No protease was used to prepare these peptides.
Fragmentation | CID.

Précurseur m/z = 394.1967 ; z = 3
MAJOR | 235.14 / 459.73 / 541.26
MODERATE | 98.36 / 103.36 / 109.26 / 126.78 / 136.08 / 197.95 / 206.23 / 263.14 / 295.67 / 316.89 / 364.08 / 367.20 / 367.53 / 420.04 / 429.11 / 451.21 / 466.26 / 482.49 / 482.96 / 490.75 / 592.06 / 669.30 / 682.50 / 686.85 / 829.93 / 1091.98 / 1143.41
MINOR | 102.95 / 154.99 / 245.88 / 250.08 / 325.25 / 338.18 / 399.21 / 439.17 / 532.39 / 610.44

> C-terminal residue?
R, arginine.

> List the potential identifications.
VYNEYISHR
Reliability: confident
Close rivals: none

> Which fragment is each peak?
399.21: y3, 338.18: y5 2+, 459.73: y7 2+, 541.26: y8 2+, 263.14: b2, 669.30: b5, 451.21: y7-NH3 2+, 235.14: a2, 136.08: immonium Y